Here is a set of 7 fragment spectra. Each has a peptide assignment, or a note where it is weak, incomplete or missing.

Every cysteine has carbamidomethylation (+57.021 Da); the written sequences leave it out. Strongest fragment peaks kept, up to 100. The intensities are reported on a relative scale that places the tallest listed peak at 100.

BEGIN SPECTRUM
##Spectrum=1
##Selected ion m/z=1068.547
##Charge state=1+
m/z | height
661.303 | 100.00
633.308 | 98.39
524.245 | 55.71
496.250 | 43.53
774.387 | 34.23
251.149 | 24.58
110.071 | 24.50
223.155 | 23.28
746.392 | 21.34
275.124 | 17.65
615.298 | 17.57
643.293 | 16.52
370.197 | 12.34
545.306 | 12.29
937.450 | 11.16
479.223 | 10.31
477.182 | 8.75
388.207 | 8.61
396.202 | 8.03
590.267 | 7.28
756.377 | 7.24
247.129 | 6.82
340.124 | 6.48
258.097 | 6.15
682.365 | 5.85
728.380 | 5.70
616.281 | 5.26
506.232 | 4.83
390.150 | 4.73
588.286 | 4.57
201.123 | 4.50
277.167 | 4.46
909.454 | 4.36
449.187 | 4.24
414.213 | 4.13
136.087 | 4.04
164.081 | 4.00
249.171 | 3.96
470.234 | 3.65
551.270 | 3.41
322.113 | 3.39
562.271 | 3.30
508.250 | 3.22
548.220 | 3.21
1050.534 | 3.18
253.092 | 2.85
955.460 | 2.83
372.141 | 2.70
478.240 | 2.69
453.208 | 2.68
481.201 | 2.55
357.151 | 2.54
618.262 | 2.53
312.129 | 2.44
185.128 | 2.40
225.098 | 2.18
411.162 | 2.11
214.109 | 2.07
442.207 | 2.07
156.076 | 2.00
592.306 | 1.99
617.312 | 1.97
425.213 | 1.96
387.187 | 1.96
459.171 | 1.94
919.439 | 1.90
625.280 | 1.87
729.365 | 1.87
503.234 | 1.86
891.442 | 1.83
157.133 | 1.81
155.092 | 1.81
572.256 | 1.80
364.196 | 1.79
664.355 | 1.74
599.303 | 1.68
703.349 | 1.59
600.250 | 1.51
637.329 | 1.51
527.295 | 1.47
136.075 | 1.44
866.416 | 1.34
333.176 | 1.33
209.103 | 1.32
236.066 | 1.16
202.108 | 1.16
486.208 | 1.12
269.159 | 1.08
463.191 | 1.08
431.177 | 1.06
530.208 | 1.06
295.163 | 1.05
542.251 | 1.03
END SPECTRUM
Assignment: ALSDHHIYL
Confidence: firm
Mods: none; Molecular formula: C49H73N13O14
What each peak is: {"110.07": "immonium H", "136.08": "immonium Y", "157.13": "a2", "185.13": "b2", "295.16": "y2", "322.11": "int(SDH-H2O)", "340.12": "int(SDH)", "387.19": "b4", "388.21": "int(HHI)", "390.15": "int(DHH)", "414.21": "int(HIY)", "453.21": "int(LSDH)", "477.18": "int(SDHH)", "496.25": "a5", "503.23": "int(DHHI)", "506.23": "b5-H2O", "524.25": "b5", "527.30": "y4-H2O", "545.31": "y4", "551.27": "int(HHIY)", "633.31": "a6", "643.29": "b6-H2O", "661.30": "b6", "682.37": "y5", "746.39": "a7", "756.38": "b7-H2O", "774.39": "b7", "866.42": "y7-H2O", "909.45": "a8", "919.44": "b8-H2O", "937.45": "b8", "1050.53": "prec-H2O"}

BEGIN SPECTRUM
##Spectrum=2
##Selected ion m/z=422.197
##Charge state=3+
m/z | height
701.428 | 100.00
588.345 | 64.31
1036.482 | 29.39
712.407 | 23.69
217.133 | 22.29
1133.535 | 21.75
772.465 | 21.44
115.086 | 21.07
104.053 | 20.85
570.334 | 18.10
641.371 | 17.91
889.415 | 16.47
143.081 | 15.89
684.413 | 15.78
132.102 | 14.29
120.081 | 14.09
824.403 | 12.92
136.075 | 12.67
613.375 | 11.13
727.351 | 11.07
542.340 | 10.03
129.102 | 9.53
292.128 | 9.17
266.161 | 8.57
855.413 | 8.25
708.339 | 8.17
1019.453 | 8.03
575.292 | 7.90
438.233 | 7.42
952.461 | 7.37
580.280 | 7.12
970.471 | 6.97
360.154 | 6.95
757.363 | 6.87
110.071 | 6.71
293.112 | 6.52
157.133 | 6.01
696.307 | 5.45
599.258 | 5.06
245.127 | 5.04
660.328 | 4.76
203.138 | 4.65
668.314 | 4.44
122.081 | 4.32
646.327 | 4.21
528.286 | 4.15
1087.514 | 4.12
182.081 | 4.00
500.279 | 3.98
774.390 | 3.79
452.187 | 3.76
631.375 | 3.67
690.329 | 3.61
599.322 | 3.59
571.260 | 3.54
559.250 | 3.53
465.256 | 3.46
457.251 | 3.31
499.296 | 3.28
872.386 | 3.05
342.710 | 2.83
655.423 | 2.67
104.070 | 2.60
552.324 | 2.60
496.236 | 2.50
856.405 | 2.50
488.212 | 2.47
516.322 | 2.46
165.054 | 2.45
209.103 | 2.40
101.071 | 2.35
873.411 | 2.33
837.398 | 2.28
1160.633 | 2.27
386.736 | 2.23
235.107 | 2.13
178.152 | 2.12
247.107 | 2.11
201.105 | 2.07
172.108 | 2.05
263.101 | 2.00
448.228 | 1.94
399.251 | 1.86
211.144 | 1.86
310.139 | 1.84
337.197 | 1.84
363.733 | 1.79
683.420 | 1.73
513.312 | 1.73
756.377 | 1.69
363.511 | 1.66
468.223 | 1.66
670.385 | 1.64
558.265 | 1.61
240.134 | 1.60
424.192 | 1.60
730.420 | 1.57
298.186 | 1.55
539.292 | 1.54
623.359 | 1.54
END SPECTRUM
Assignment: MPFDQAHKQY
Confidence: firm
Mods: none; Molecular formula: C57H81N15O16S
What each peak is: {"101.07": "immonium Q", "104.05": "immonium M", "110.07": "immonium H", "120.08": "immonium F", "136.08": "immonium Y", "182.08": "y1", "201.11": "a2", "292.13": "y2-H2O", "293.11": "y2-NH3", "310.14": "y2", "337.20": "int(AHK)", "360.15": "int(PFD)", "438.23": "y3", "452.19": "int(DQAH)", "465.26": "int(QAHK)", "488.21": "int(PFDQ)", "558.27": "y4-NH3", "559.25": "int(PFDQA)", "575.29": "y4", "646.33": "y5", "696.31": "int(PFDQAH)", "757.36": "y6-NH3", "774.39": "y6", "872.39": "y7-NH3", "889.42": "y7", "1019.45": "y8-NH3", "1036.48": "y8", "1133.54": "y9"}

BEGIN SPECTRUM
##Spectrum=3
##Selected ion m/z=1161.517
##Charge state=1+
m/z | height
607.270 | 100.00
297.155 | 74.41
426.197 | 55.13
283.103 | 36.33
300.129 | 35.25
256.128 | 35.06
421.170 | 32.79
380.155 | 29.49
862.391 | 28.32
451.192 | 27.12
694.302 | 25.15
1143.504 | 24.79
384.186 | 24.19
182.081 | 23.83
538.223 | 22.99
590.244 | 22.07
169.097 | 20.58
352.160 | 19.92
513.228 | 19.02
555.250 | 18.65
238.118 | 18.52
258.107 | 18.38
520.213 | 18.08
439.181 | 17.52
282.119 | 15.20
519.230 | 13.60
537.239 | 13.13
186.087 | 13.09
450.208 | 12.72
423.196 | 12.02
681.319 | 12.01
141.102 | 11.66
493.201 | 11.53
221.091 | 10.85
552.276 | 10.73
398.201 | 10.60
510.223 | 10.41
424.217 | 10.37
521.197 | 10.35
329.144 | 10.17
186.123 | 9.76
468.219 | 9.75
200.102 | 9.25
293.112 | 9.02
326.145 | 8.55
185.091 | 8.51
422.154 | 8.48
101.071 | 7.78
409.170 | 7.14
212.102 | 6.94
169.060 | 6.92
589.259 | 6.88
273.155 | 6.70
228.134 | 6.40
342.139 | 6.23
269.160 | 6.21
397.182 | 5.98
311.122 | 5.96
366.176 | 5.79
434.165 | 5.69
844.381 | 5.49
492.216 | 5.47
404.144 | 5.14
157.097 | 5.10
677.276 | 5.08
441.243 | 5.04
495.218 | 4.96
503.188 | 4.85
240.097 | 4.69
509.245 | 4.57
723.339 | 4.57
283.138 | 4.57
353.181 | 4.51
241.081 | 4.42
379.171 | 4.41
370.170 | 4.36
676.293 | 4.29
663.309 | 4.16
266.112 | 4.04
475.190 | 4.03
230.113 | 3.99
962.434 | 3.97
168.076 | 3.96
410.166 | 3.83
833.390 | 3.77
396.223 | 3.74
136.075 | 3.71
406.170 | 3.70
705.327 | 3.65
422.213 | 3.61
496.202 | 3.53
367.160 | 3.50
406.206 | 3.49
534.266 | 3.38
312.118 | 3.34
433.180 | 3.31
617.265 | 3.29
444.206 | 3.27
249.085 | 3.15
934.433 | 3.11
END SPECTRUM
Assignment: QGNPASPAQEY
Confidence: firm
Mods: none; Molecular formula: C49H72N14O19
What each peak is: {"101.07": "a1", "136.08": "immonium Y", "182.08": "y1", "186.09": "b2", "238.12": "int(PAS-H2O)", "256.13": "int(PAS)", "283.14": "int(NPA)", "293.11": "y2-H2O", "297.16": "int(PAQ)", "300.13": "b3", "311.12": "y2", "329.14": "int(AQE)", "353.18": "int(PASP)", "370.17": "int(NPAS)", "384.19": "int(SPAQ)", "397.18": "b4", "421.17": "y3-H2O", "424.22": "int(PASPA)", "426.20": "int(PAQE)", "439.18": "y3", "450.21": "b5-H2O", "451.19": "b5-NH3", "468.22": "b5", "510.22": "y4", "537.24": "b6-H2O", "538.22": "b6-NH3", "552.28": "int(PASPAQ)", "555.25": "b6", "589.26": "y5-H2O", "590.24": "y5-NH3", "607.27": "y5", "676.29": "y6-H2O", "677.28": "y6-NH3", "694.30": "y6", "705.33": "b8-H2O", "723.34": "b8", "833.39": "b9-H2O", "844.38": "y8-H2O", "862.39": "y8", "962.43": "b10-H2O", "1143.50": "prec-H2O"}

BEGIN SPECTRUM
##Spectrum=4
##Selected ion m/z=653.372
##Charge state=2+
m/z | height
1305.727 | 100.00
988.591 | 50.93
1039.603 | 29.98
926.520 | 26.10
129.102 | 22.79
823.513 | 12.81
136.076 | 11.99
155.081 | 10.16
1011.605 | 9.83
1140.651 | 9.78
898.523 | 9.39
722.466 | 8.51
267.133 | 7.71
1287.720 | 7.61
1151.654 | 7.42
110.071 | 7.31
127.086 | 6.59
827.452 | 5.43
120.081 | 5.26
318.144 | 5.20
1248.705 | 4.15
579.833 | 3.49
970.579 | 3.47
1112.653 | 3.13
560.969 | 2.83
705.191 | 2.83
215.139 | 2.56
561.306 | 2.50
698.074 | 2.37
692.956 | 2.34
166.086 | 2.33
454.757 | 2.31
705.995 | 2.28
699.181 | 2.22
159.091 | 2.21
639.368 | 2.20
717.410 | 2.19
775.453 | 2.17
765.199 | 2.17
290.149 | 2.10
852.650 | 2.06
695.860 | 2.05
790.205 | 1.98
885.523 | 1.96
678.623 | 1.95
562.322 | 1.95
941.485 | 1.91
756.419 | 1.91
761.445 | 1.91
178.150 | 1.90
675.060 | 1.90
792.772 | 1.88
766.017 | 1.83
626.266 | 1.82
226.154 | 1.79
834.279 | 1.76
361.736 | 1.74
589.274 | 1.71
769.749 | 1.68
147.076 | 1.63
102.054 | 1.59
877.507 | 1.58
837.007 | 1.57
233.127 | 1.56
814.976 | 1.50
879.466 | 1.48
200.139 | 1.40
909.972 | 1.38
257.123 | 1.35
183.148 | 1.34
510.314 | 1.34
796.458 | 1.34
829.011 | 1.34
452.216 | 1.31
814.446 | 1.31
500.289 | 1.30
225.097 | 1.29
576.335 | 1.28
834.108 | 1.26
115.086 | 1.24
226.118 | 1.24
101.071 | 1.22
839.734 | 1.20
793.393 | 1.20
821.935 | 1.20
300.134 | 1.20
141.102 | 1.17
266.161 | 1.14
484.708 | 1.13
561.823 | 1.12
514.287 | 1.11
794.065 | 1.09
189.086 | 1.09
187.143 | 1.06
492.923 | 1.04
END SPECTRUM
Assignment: GPYPQRKVITF
Confidence: firm
Mods: none; Molecular formula: C62H96N16O15
What each peak is: {"101.07": "immonium Q", "120.08": "immonium F", "127.09": "a2", "136.08": "immonium Y", "155.08": "b2", "166.09": "y1", "187.14": "int(IT-CO)", "215.14": "int(IT)", "226.12": "int(PQ)", "267.13": "y2", "290.15": "a3", "300.13": "b3-H2O", "318.14": "b3", "454.76": "b8-H2O++", "510.31": "int(PQRK)", "561.82": "b10-H2O++", "576.34": "y9++", "722.47": "int(PQRKVI)", "827.45": "b7", "898.52": "a8", "926.52": "b8", "970.58": "y8-H2O", "988.59": "y8", "1011.61": "a9", "1039.60": "b9", "1112.65": "a10", "1140.65": "b10", "1151.65": "y9", "1248.71": "y10", "1305.73": "prec"}

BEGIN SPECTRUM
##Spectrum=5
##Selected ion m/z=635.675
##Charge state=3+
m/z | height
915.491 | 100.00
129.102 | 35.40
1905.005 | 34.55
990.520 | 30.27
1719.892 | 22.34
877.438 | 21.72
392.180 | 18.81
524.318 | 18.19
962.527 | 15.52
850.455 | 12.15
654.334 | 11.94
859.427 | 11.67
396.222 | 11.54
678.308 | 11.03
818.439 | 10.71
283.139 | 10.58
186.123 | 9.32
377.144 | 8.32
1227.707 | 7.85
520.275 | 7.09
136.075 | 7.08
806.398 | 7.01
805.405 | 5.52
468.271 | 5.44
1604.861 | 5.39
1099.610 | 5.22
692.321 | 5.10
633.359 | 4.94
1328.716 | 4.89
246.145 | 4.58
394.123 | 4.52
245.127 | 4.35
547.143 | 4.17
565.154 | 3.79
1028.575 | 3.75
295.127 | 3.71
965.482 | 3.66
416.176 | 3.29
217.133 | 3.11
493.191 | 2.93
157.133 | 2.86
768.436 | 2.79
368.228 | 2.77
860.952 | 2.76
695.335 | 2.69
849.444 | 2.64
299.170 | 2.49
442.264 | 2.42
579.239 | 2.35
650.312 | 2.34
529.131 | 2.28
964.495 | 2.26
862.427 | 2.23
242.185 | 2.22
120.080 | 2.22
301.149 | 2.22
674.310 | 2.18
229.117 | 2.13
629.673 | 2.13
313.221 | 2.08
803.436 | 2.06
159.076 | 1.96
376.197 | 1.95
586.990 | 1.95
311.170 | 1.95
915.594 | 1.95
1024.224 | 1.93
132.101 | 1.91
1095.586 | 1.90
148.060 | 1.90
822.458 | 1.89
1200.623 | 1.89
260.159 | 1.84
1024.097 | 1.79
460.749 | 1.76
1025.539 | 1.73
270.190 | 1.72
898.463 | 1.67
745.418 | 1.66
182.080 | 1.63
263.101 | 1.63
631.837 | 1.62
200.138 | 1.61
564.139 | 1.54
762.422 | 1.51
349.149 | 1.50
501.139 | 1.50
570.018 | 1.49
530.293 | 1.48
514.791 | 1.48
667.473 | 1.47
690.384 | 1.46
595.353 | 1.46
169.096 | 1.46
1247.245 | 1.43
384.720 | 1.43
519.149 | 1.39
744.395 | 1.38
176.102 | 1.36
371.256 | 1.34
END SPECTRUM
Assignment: GKDDYVKALPGQLKPFE
Confidence: firm
Mods: none; Molecular formula: C88H137N21O26
What each peak is: {"120.08": "immonium F", "136.08": "immonium Y", "148.06": "y1", "169.10": "b2-NH3", "186.12": "b2", "200.14": "int(KA)", "217.13": "int(PF-CO)", "242.19": "int(LK)", "245.13": "int(PF)", "283.14": "b3-H2O", "295.13": "y2", "299.17": "int(GQL)", "301.15": "b3", "313.22": "int(KAL)", "392.18": "y3", "394.12": "int(DDY)", "396.22": "int(LPGQ)", "416.18": "b4", "493.19": "int(DDYV)", "514.79": "y9++", "520.28": "y4", "524.32": "int(PGQLK)", "579.24": "b5", "629.67": "prec-H2O+++", "633.36": "y5", "650.31": "a6", "678.31": "b6", "744.40": "y6-NH3", "745.42": "y13++", "806.40": "b7", "818.44": "y7", "849.44": "a8", "859.43": "b8-H2O", "877.44": "b8", "898.46": "y8-NH3", "915.49": "y8", "962.53": "a9", "990.52": "b9", "1028.58": "y9", "1099.61": "y10", "1227.71": "y11", "1604.86": "y14", "1719.89": "y15", "1905.01": "prec"}

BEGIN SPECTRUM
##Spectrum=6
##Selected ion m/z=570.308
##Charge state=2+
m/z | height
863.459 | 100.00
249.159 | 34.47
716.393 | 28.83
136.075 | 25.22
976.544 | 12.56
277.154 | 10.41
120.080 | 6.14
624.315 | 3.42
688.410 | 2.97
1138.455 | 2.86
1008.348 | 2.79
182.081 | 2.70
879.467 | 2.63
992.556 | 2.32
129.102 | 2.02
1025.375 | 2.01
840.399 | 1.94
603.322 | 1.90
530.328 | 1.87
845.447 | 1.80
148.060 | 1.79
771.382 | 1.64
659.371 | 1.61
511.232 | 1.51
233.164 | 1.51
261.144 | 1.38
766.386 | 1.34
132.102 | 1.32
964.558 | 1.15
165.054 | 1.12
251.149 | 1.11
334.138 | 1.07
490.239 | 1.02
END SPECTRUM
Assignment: YLFGERLLE
Confidence: firm
Mods: none; Molecular formula: C54H82N12O15
What each peak is: {"120.08": "immonium F", "136.08": "immonium Y", "148.06": "y1", "249.16": "a2", "261.14": "y2", "277.15": "b2", "334.14": "int(FGE)", "490.24": "int(FGER)", "530.33": "y4", "659.37": "y5", "716.39": "y6", "766.39": "b6", "845.45": "y7-H2O", "863.46": "y7", "879.47": "b7", "964.56": "a8", "976.54": "y8", "992.56": "b8"}

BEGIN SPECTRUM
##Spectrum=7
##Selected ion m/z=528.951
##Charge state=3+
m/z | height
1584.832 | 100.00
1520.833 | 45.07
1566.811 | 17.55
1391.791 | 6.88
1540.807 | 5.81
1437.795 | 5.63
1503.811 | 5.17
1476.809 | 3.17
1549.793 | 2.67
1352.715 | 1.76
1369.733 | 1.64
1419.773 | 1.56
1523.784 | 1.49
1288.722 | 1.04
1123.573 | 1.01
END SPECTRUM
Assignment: TNTKGKRRGTRYM(+15.99)
Confidence: tentative
What each peak is: {"1123.57": "y9-NH3", "1352.72": "y11-NH3", "1369.73": "y11", "1391.79": "a12", "1419.77": "b12", "1584.83": "prec"}

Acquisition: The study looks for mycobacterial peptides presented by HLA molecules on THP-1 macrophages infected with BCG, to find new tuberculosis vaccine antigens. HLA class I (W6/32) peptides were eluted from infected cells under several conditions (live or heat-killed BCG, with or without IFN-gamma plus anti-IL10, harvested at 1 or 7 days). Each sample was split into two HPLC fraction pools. Take into account that no protease digestion was applied to these peptides. The mass spectrometer was Orbitrap Fusion Lumos.